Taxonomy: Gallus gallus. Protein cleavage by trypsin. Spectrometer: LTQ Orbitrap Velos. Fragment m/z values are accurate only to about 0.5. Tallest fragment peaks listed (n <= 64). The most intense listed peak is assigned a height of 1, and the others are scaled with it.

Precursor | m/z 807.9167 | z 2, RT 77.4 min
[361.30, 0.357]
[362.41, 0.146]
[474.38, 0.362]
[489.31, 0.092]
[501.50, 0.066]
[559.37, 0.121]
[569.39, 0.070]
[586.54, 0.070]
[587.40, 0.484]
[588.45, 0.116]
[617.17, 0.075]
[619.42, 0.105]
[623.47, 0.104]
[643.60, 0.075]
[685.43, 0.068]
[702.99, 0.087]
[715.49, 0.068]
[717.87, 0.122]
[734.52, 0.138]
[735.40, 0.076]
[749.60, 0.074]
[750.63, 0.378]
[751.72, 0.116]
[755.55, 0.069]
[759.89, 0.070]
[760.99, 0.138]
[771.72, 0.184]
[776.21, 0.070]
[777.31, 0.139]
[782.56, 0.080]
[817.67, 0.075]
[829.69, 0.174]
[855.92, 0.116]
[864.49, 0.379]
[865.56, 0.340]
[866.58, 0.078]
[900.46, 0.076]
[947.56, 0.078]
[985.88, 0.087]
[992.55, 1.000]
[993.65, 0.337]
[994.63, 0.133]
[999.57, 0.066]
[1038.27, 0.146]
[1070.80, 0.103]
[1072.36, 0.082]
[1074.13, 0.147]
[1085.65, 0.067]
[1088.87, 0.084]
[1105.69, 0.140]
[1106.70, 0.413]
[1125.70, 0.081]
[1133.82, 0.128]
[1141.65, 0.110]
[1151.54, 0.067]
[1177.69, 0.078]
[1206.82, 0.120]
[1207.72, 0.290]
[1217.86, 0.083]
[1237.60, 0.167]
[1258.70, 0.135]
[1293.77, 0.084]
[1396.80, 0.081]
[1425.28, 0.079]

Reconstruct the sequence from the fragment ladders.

The 2+ precursor at m/z 807.9167 corresponds to a neutral mass of 1613.819 Da.

The y series is read from the C-terminus and starts from water plus a proton (19.018):
y2 361.30: +342.28 = possibly R + W
y3 474.38: +113.08 = L/I
y4 587.40: +113.02 = L/I
y5 750.63: +163.23 = Y
y6 864.49: +113.86 = N
y7 992.55: +128.06 = K/Q
y8 1105.69: +113.14 = L/I
y9 1206.82: +101.13 = T
y10 1293.77: +86.95 = S
Final y -> MH+: 321.06 = unidentified residues

The b series goes from the N-terminus, and its starting value is a proton (1.007):
b? 623.47: +622.46 = unidentified residues
b? 1141.65: +518.18 = unidentified residues
Difference between MH+ less water and the last b ion: 455.17 = unidentified residues

So far the sequence reads (321.06 Da)STL(K/Q)NYLL(342.28 Da), with masses in place of the unread parts. Any L could be I.

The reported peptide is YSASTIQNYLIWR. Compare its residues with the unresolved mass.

YSA accounts for the 321.06 gap (calc. 321.132).
WR accounts for the 342.28 gap (calc. 342.180).
The peptide's calculated mass is 1613.820 Da.

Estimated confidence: 99%
Peak labels:
  361.30 y2
  474.38 y3
  569.39 y4-H2O
  587.40 y4
  588.45 y4 isotope
  623.47 b6
  750.63 y5
  751.72 y5 isotope
  864.49 y6
  992.55 y7
  993.65 y7 isotope
  1105.69 y8
  1141.65 b10
  1206.82 y9
  1237.60 b11-NH3
  1293.77 y10